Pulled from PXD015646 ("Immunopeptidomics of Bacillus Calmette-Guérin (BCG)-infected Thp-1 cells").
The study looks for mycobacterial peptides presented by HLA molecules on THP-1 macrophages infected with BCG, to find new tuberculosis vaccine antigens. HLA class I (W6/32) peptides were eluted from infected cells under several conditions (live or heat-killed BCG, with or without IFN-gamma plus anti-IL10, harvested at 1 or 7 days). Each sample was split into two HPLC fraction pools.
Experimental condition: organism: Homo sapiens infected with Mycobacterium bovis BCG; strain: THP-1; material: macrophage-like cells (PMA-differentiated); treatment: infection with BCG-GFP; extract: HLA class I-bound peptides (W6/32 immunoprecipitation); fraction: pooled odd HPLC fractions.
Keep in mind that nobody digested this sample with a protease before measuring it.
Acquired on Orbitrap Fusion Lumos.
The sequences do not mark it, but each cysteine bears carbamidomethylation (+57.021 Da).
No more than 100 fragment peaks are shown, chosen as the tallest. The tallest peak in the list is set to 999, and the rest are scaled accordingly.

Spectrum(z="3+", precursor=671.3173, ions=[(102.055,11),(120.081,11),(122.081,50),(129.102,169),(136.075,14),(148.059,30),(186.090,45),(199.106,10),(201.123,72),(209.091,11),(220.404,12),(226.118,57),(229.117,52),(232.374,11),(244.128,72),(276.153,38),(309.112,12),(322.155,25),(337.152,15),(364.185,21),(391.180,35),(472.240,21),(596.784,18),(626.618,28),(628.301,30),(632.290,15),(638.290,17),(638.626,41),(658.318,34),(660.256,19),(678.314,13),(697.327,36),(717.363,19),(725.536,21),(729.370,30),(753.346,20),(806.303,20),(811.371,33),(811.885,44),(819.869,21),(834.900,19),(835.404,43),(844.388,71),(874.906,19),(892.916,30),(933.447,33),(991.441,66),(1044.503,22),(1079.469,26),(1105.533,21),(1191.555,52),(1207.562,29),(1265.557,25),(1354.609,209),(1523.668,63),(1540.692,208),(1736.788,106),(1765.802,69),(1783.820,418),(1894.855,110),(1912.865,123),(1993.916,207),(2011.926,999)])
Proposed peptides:
1. VEDKWYSLSGRQGDDKE (almost certain, 99%)
Modified residues: none
Elemental formula: C86H130N24O32
Calculated monoisotopic mass: 2010.9283 Da
Cleavages seen: 10 of 16
Protein match: Toll-interacting protein (TOLLIP, Q9H0E2)
Measured neutral mass: 2010.930 Da
Residues whose order the peaks leave open: S7-L8, S9-D14
Peaks accounted for:
immonium E 102.055
immonium Y 136.075
y1 148.059
a2 201.123
b2 229.117
int(DK) 244.128
y2 276.153
int(YSL) 364.185
y3 391.180
b4 472.240
y16^3+ 638.290
b5 658.318
b14^2+ 811.371
y14^2+ 834.900
y9 991.441
y11 1191.555
y12 1354.609
y13-NH3 1523.668
y13 1540.692
b15 1736.788
y15-H2O 1765.802
y15 1783.820
y16-H2O 1894.855
y16 1912.865
precursor 2011.926